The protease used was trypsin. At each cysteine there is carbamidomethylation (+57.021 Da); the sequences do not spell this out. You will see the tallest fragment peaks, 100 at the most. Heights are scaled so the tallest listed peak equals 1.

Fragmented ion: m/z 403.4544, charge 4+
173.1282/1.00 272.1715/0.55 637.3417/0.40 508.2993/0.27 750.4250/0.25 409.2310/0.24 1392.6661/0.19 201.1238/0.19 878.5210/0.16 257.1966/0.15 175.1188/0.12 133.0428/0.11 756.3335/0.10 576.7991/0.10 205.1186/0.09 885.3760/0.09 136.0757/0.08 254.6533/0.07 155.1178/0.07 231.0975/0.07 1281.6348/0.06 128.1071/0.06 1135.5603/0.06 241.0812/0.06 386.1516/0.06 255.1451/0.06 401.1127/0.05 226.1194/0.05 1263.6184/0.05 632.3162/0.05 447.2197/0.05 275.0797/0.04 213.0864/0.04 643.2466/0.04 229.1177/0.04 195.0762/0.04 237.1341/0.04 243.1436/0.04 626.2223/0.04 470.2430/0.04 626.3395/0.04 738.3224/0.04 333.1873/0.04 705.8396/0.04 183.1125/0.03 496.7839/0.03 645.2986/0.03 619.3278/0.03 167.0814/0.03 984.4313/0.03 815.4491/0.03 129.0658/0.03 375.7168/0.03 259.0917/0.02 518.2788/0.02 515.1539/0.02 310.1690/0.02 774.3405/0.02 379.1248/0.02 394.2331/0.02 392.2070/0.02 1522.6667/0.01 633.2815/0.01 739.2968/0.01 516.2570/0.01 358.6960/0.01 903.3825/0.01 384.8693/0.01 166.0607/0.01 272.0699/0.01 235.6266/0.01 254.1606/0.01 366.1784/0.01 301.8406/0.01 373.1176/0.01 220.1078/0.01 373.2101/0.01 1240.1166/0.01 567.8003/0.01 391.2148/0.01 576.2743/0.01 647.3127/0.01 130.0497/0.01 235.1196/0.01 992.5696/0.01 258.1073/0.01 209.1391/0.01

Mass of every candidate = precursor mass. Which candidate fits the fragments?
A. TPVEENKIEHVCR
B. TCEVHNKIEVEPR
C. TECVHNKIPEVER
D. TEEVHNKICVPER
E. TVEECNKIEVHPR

E fits best. Ion types: b and y; matched: 1 for A, 3 for B, 2 for C, 5 for D and 18 for E.

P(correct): 99%
Identified fragments: {"175.1188": "y(1)", "272.1715": "y(2)", "409.2310": "y(3)", "205.1186": "y(3) 2+", "508.2993": "y(4)", "254.6533": "y(4) 2+", "637.3417": "y(5)", "750.4250": "y(6)", "375.7168": "y(6) 2+", "878.5210": "y(7)", "992.5696": "y(8)", "496.7839": "y(8) 2+", "576.7991": "y(9) 2+", "384.8693": "y(9) 3+", "1281.6348": "y(10)", "705.8396": "y(11) 2+", "201.1238": "b(2)", "447.2197": "b(11) 3+", "254.1606": "y(2)-H2O", "255.1451": "y(2)-NH3", "392.2070": "y(3)-NH3", "619.3278": "y(5)-H2O", "310.1690": "y(5)-H2O 2+", "1135.5603": "y(9)-NH3", "567.8003": "y(9)-H2O 2+", "1263.6184": "y(10)-H2O", "632.3162": "y(10)-H2O 2+", "1392.6661": "y(11)-H2O", "183.1125": "b(2)-H2O", "173.1282": "a(2)", "209.1391": "internal-VH-CO", "229.1177": "internal-VE", "231.0975": "internal-EE-CO", "235.1196": "internal-HP", "237.1341": "internal-VH", "241.0812": "internal-EE-H2O", "243.1436": "internal-NK", "259.0917": "internal-EE", "275.0797": "internal-CN", "366.1784": "internal-EVH", "516.2570": "internal-CNKI", "133.0428": "immonium C(cam)"}